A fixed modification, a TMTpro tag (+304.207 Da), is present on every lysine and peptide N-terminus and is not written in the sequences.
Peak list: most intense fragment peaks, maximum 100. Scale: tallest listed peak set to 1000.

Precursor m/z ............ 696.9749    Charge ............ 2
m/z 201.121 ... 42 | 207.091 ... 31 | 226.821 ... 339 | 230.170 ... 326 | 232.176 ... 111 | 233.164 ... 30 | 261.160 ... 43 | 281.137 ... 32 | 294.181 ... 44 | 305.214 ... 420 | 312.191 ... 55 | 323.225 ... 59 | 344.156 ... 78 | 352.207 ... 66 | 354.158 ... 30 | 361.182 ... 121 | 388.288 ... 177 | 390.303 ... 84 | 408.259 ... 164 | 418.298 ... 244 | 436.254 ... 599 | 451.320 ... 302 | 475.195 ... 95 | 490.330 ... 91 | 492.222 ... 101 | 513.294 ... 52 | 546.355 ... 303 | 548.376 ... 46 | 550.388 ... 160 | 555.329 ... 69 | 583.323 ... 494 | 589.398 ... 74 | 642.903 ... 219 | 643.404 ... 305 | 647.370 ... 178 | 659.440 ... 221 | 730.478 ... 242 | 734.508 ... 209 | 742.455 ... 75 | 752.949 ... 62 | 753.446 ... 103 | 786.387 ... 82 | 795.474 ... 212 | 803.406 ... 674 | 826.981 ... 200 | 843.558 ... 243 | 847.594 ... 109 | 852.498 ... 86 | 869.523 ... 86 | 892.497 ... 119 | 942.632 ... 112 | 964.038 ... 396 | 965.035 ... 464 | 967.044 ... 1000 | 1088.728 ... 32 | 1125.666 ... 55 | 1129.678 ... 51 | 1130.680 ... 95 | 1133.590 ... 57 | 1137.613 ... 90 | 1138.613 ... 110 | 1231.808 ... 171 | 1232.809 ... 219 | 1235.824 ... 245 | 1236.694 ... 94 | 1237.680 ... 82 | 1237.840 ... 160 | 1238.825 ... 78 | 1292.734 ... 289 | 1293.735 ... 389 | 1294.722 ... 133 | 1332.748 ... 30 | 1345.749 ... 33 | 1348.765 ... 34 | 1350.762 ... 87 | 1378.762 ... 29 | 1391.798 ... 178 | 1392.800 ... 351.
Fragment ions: y1 at 451.320, y2 at 550.388, y4 at 734.508, y5 at 847.594, b1 at 418.298, b2 at 546.355, b3 at 659.440, b4 at 730.478, b5 at 843.558, b6 at 942.632, a1 at 390.303, whole tag at 305.214
Best match: LQIALVK [95%]
Modifications: only the fixed ones
Molecular formula: C53[13C]14H119N11[15N]4O15
Calculated monoisotopic mass: 1391.9361 Da
Precursor mass error: -0.6 ppm
Share of listed intensity explained: 20%
Backbone bonds with an ion: 6 of 6
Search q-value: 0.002
Further peaks fit a co-eluting peptide: MFIVGKPTIMGER [z=3] - y3 at 361.182, y4 at 492.222, b2 at 583.323, b4 at 795.474, y7 at 803.406, b5 at 852.498, y9 at 1292.734, y10 at 1391.798

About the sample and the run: Source species: Bdellovibrio bacteriovorus HD100. Conditions of this sample: strain: HD100 and K-12 MG1655; material: cell pellet; genotype: wild type; medium: Ca/HEPES buffer. The peptides result from digestion with trypsin. For these measurements the instrument was Orbitrap Fusion Lumos.